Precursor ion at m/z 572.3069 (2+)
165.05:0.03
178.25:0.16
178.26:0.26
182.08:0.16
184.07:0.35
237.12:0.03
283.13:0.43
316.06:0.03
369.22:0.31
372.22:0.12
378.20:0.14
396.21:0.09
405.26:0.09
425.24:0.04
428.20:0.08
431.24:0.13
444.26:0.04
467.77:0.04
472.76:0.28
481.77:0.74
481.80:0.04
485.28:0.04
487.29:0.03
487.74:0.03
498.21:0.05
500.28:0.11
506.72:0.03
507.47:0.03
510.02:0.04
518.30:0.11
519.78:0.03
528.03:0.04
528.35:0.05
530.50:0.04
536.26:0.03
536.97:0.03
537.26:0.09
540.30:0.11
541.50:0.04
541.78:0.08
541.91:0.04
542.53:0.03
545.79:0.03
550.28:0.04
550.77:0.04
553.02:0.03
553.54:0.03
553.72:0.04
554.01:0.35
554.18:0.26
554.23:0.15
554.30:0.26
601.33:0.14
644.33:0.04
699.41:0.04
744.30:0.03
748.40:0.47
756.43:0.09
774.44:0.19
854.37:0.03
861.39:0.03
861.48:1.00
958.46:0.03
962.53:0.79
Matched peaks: 182.08 = y1, 283.13 = y2, 396.21 = y3, 644.33 = y5, 500.28 = b4, 601.33 = b5, 748.40 = b6, 861.48 = b7, 431.24 = b7(2+), 962.53 = b8, 481.77 = b8(2+), 378.20 = y3-18, 472.76 = b8-18(2+)
Interpretation: RTLETFLTY
Probability: 99%
Modifications: none | Formula: C53H82N12O16 | Calculated monoisotopic mass: 1142.5972 Da | Backbone bonds with an ion: 5 of 8 | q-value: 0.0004 | Protein match: Ras-specific guanine nucleotide-releasing factor 1 (RASGRF1, Q13972) | Species: Homo sapiens | Observed mass: 1142.599 Da | Order taken from the database: R1-E4

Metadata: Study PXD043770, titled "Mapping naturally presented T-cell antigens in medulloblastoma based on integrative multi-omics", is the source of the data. Sampled organism(s): Homo sapiens. Sample conditions: material: brain tumor tissue; clinical group: medulloblastoma; extract: HLA class I immunoprecipitation (W6/32). The peptides went into the measurement without being digested by a protease. Fragmentation was carried out by CID, with Orbitrap Fusion Lumos as the instrument.